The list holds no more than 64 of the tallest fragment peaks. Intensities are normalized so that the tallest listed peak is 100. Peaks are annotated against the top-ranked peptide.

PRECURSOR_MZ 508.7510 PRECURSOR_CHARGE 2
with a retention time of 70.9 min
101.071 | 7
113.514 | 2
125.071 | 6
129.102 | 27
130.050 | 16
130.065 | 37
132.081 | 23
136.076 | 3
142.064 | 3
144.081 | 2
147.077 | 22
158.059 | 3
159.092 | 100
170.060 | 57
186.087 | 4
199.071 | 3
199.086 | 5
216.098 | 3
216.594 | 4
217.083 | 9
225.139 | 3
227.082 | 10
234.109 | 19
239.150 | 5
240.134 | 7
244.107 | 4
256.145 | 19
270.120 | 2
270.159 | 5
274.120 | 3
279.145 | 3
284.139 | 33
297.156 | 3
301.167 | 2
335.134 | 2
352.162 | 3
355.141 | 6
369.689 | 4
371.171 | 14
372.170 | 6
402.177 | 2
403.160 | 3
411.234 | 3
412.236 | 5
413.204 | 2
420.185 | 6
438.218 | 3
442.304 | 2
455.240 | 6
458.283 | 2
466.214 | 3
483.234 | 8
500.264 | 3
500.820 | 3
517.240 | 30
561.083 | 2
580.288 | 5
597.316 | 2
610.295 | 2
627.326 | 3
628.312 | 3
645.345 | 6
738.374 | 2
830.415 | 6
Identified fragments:
147.077 y1+ +Q
234.109 y2+ +S
420.185 y3+ +W
517.240 y4+ +P
645.345 y5+ +K
830.415 y7+ +GQ
244.107 b2+ +WG
372.170 b3+ +Q
500.264 b4+ +K
597.316 b5+ +P
130.050 y1-NH3+
216.098 y2-H2O+
217.083 y2-NH3+
402.177 y3-H2O+
403.160 y3-NH3+
627.326 y5-H2O+
628.312 y5-NH3+
355.141 b3-NH3+
483.234 b4-NH3+
580.288 b5-NH3+
186.087 int. GQ
256.145 int. PW-CO
274.120 int. WS
284.139 int. PW
371.171 int. PWS
411.234 int. GQKP
412.236 int. KPW
101.071 immonium Q
159.092 immonium W
Putative IDs:
  WGQKPWSQ, firm
PTMs: none
Calculated mass: 1015.4876 Da
Intensity explained: 58%
From protein: Heterogeneous nuclear ribonucleoprotein U (HNRNPU, Q00839)
Species: Homo sapiens
Neutral mass: 1015.487 Da
Stretches of unproven order: none

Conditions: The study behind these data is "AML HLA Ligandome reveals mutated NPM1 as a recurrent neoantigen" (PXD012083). The sample was obtained from Homo sapiens. Recorded for this sample: material: peripheral blood mononuclear cells; clinical group: acute myeloid leukemia; extract: HLA-bound peptides (immunoprecipitation). Which protease was used? None; the peptides were measured undigested. Peptides were fragmented with HCD.